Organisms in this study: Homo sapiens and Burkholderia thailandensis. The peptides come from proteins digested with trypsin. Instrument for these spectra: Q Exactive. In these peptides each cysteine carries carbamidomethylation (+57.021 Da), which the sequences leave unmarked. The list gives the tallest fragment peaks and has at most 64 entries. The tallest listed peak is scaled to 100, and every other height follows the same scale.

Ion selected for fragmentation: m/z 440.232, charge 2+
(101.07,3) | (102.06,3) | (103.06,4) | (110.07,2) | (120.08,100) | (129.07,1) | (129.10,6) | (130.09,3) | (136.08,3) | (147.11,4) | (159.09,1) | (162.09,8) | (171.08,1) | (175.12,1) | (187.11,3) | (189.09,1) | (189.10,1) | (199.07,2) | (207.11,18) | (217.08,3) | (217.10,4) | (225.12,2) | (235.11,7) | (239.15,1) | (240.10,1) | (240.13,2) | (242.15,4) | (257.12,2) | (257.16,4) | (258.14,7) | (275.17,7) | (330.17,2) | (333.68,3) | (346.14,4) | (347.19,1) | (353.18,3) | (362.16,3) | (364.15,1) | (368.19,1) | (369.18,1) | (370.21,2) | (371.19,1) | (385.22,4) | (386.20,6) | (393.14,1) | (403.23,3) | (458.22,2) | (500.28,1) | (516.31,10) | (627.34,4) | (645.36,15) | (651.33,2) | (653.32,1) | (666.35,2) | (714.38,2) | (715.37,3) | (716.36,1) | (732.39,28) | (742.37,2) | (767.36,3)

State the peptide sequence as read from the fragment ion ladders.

Neutral mass 878.449 Da (precursor m/z 440.232, 2+).

We read the y series from the C-terminus, starting from water plus a proton (19.018):
y1 147.11: +128.09 = K
y2 275.17: +128.06 = Q
y3 403.23: +128.06 = Q
y4 516.31: +113.08 = L/I
y5 645.36: +129.05 = E
y6 732.39: +87.03 = S
MH+ - last y ion: 147.07 = F

b ladder, read from the N-terminal end, beginning with a proton (1.007):
b2 235.11: +234.10 = a gap that may be A + Y, or F + S, or H + P (this step gives no order)
b3 364.15: +129.04 = E

FSELQQK, calculated mass 878.450 Da, is the peptide that was matched. These steps cannot tell L from I.

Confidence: 0.99
Explained peaks:
147.11: y1
275.17: y2
403.23: y3
516.31: y4
645.36: y5
732.39: y6
235.11: b2
364.15: b3
129.10: y1-H2O
130.09: y1-NH3
257.16: y2-H2O
258.14: y2-NH3
385.22: y3-H2O
386.20: y3-NH3
627.34: y5-H2O
714.38: y6-H2O
217.10: b2-H2O
346.14: b3-H2O
207.11: a2
242.15: int. LQ
257.12: int. QQ
330.17: int. SEL
353.18: int. ELQ-H2O
370.21: int. LQQ
371.19: int. ELQ
458.22: int. SELQ
101.07: imm. Q
102.06: imm. E
120.08: imm. F